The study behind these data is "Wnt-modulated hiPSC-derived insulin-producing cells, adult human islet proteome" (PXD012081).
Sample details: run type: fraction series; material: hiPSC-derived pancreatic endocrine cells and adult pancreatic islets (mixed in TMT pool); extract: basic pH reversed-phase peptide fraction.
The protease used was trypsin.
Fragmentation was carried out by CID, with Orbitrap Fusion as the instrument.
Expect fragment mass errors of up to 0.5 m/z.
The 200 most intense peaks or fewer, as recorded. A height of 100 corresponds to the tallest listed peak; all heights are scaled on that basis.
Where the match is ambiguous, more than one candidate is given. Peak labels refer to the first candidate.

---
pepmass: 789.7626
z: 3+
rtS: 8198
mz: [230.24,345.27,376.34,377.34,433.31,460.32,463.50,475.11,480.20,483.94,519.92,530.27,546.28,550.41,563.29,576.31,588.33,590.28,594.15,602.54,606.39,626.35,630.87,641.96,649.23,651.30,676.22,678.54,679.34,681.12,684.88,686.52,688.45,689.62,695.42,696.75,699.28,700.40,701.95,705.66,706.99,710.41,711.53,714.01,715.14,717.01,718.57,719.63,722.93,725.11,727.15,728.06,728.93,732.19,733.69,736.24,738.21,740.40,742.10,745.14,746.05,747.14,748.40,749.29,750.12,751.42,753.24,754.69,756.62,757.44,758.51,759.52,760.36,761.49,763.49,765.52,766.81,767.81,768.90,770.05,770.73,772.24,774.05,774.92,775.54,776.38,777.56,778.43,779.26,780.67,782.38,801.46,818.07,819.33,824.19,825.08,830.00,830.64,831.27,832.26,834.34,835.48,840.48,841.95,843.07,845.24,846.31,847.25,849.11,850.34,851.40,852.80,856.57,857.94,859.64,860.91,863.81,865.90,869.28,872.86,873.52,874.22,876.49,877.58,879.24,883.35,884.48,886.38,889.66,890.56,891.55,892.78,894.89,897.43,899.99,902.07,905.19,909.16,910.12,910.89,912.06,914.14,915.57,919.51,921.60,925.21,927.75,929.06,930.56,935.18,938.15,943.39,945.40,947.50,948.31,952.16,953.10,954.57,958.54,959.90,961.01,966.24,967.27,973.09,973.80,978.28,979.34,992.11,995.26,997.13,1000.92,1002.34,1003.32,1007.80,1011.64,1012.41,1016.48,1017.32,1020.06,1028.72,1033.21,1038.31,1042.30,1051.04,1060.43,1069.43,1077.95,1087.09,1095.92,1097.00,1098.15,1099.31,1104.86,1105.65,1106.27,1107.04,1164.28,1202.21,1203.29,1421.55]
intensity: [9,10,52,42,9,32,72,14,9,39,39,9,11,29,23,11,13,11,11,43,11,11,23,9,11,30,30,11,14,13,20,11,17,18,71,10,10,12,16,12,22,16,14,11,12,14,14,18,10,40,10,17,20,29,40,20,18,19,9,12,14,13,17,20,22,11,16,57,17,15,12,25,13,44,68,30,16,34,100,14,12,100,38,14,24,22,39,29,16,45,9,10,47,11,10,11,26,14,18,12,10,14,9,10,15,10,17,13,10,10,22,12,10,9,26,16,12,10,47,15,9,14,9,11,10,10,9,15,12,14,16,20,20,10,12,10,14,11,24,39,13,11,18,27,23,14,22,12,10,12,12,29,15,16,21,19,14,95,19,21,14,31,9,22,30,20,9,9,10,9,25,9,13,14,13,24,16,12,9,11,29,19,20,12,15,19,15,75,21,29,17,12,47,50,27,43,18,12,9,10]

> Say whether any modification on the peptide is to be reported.
Yes. Modification list: a TMT 6/10/11-plex tag on the N-terminus and a TMT 6/10/11-plex tag on K6.

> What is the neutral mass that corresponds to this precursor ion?
The m/z less the proton mass (1.00728), all multiplied by 3, is 2366.266 Da.

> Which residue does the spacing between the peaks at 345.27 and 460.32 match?
Delta = 115.05; match: aspartate (D) (residue mass 115.03).

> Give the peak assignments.
530.27 y4, 761.49 y11^2+, 818.07 y12^2+, 910.89 y13^2+, 954.57 y14^2+, 345.27 b1, 460.32 b2, 846.31 b5, 602.54 b6^2+, 695.42 b8^2+, 768.90 b9^2+, 869.28 b11^2+, 919.51 b12^2+, 1033.21 b14^2+

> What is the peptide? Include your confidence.
[TMT6plex]-DDSWLK[TMT6plex]GEFVTTVQQR
Match confidence: 0.99

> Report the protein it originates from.
Malate dehydrogenase, cytoplasmic (MDH1, P40925), residues 215 to 230.

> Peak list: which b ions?
b1, b2, b5, b6, b8, b9, b11, b12 and b14.

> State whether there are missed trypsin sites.
missed=1; after K6.